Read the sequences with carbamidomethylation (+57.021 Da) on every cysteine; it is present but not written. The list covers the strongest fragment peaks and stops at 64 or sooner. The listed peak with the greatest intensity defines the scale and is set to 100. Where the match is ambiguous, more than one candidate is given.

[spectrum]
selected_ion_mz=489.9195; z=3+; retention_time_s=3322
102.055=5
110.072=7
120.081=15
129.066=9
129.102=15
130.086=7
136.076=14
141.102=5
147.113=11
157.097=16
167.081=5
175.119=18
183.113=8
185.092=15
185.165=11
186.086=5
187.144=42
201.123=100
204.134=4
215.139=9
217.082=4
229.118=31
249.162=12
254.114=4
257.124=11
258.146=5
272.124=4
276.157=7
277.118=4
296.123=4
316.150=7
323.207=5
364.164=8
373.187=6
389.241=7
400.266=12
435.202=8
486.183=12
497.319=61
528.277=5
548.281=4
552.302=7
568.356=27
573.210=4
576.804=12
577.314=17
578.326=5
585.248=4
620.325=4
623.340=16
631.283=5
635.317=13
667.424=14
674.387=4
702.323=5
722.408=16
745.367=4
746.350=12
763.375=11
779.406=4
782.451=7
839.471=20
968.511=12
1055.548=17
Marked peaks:
y1: 175.119
y3: 400.266
y4: 497.319
y4^2: 249.162
y5: 568.356
y6: 667.424
y7: 782.451
y8: 839.471
y9: 968.511
y10: 1055.548
y10^2: 528.277
y11^2: 576.804
y12^2: 620.325
b2: 229.118
b3: 316.150
a2: 201.123
internal-SP-CO: 157.097
internal-SP-H2O: 167.081
internal-SP: 185.092
internal-SE: 217.082
internal-SPS-H2O: 254.114
internal-SPS: 272.124
internal-PPK: 323.207
internal-PSEGD: 486.183
internal-PSEGDV: 585.248
Imm-E: 102.055
Ranking:
- DLSPSEGDVAPPKR (very high)
Formula: C62H102N18O23
Calculated mass: 1466.7365 Da
Explained intensity: 55%
Bond coverage: 11 of 13
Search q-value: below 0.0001
Taxon: Mus musculus
Residues the ladder does not order: D1-L2, P12-K13
Another precursor seems to contribute: AGQVAYLEK (2+), giving b2 129.066, y1 147.113, b3 257.124, y2 276.157, y3 389.241, y4 552.302, y5 623.340, y6 722.408

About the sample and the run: Source organism: Mus musculus. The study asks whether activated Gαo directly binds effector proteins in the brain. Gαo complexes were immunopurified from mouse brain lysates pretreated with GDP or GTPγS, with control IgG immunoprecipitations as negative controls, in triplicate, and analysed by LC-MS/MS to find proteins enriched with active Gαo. Conditions of this sample: material: whole brain lysate immunoprecipitate; treatment: anti-Gαo IP, GDP; dose: 100 µM nucleotide; extract: gel plug in-gel tryptic digest. The proteins were cleaved with trypsin. MS instrument: Q Exactive Plus | fragmentation: HCD.